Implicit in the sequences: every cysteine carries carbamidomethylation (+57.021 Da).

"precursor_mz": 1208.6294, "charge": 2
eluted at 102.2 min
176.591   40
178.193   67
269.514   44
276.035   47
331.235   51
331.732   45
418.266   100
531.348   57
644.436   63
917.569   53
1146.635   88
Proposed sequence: LVAQEGESSQQLNDSSVIISALK (confidence 90%)
Precursor error: -2.1 ppm
Share of listed intensity explained: 63%
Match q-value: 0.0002
Species: Homo sapiens
Neutral mass: 2415.244 Da
Fragment assignments: y3 = 331.24; y4 = 418.27; y5 = 531.35; y6 = 644.44; y9 = 917.57; y11 = 1146.64

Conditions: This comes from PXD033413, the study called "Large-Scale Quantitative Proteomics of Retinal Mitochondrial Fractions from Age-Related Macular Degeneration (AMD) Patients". Sample source (organism): Homo sapiens. The sample: material: retinal pigment epithelium, organelle-enriched fraction; clinical group: no AMD (Minnesota Grading System stage 1). Enzyme used for proteolysis: trypsin. Mass spectrometer: Orbitrap Fusion Lumos.